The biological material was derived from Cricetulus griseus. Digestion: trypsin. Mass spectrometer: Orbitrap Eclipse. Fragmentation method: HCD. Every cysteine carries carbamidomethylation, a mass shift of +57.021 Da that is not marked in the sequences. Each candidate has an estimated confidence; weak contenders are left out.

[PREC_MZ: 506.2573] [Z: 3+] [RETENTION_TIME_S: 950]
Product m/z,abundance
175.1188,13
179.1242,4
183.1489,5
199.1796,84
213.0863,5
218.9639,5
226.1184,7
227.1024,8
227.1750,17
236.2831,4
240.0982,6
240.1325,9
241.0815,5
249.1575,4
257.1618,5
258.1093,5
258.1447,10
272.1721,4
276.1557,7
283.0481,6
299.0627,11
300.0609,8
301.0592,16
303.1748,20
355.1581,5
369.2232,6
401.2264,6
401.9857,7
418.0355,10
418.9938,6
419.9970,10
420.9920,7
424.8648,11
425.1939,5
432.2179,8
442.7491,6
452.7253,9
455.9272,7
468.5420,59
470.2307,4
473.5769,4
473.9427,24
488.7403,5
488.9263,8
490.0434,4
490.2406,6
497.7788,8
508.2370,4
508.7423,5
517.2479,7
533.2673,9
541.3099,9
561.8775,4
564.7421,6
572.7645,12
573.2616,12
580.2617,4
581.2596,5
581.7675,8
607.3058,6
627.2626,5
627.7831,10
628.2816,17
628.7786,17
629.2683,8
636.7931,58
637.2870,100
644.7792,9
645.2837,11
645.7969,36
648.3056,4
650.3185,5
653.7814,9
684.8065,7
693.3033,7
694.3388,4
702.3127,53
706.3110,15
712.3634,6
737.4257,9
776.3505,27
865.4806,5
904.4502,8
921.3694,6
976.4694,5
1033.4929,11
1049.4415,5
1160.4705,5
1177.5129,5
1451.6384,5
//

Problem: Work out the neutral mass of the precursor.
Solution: The calculation (m/z − 1.00728) × 3 returns 1515.750 Da.

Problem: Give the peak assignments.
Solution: 175.1188 y1 +R, 303.1748 y2 +Q, 432.2179 y3 +E, 533.2673 y4 +T, 776.3505 y6 +EN, 904.4502 y7 +K, 452.7253 y7 2+, 1033.4929 y8 +E, 517.2479 y8 2+, 581.7675 y9 2+ +E, 645.7969 y10 2+ +Q, 227.1750 b2 +LI, 508.2370 y8-H2O 2+, 572.7645 y9-H2O 2+, 573.2616 y9-NH3 2+, 636.7931 y10-H2O 2+, 637.2870 y10-NH3 2+, 199.1796 a2, 240.0982 internal QE-H2O, 240.1325 internal EK-H2O, 258.1093 internal QE, 258.1447 internal EK, 508.7423 y8-H2O 2+ 13C

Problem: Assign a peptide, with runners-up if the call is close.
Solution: LIQEEKENTEQR (0.99)

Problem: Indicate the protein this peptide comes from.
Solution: SAM domain-containing protein (A0A8C2QFD7), residues 669 to 680; the same sequence is also encoded elsewhere (other genes: 2).

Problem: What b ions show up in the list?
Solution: b2.